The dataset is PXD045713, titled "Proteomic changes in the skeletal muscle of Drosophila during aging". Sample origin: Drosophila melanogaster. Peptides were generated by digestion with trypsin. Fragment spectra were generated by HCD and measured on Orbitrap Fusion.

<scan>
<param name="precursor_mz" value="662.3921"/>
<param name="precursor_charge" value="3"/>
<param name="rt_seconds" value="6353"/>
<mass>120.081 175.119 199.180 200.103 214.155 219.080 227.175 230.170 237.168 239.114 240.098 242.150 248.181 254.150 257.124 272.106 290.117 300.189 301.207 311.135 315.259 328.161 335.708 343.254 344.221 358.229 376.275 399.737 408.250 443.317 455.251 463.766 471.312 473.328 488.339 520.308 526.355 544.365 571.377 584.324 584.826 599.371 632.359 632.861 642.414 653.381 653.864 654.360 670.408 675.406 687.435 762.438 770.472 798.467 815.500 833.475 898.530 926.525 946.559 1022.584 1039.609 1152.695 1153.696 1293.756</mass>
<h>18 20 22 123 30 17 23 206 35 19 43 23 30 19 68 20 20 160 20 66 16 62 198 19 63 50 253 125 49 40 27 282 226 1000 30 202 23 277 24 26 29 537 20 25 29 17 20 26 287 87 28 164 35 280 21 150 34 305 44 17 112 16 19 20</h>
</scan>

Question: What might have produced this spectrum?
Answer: (tmt)-AGIQAQQLLASMAPK(tmt) 0.99

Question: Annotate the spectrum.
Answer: 376.275 y1, 473.328 y2, 237.168 y2²⁺, 544.365 y3, 675.406 y4, 762.438 y5, 833.475 y6, 946.559 y7, 301.207 b1, 358.229 b2, 471.312 b3, 599.371 b4, 670.408 b5, 798.467 b6, 926.525 b7, 1039.609 b8, 1152.695 b9, 526.355 y3-H2O, 653.381 b5-NH3, 1022.584 b8-NH3, 443.317 a3, 571.377 a4, 642.414 a5, 770.472 a6, 898.530 a7, 199.180 int LL-CO, 200.103 int QA, 214.155 int IQ-CO, 219.080 int SM, 227.175 int LL, 242.150 int IQ, 257.124 int QQ, 272.106 int ASM-H2O, 290.117 int ASM, 328.161 int QAQ, 230.170 whole tag, 1153.696 b9 M+1

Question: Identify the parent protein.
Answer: Golgin-245 (Golgin245, Q9W1R3), residues 1340 to 1354.

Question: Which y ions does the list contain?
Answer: y1, y2, y3, y4, y5, y6 and y7.